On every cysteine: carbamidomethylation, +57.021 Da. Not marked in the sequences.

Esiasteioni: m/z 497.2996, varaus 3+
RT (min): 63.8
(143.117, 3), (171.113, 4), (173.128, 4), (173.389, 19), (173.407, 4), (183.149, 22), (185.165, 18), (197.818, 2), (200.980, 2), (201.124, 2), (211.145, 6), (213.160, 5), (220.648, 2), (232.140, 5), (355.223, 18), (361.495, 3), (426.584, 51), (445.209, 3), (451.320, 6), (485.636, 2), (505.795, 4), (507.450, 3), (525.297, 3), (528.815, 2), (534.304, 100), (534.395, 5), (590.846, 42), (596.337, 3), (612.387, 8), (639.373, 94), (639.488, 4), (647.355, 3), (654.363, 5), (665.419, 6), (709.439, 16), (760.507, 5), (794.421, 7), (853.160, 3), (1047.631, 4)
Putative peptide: LVPIGSIRPPVEGR, 90%
Modifications: none; Molecular formula: C67H116N20O18; Intensity explained: 74%; Source protein: Acetolactate synthase small subunit (ilvH, A0A0D8FWZ6); Organism: Ferrimicrobium acidiphilum; Measured neutral mass: 1488.877 Da
Fragment assignments:
  232.140 y2
  654.363 y6
  505.795 y9^2
  534.304 y10^2
  590.846 y11^2
  639.373 y12^2
  426.584 y12^3
  213.160 b2
  525.297 y10-18^2
  185.165 a2
  143.117 int. IG-28
  171.113 int. IG
  173.128 int. SI-28
  183.149 int. PI-28
  201.124 int. SI
  211.145 int. PI

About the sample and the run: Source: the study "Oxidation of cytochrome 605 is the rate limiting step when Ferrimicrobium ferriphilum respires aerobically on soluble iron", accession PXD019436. Source species: Ferrimicrobium acidiphilum DSM 19497. Sample details: run type: fraction series; strain: DSM 19497; material: cells; fraction: basic reverse phase fraction 01. enzyme=trypsin. MS/MS on Orbitrap Fusion, fragmentation by HCD.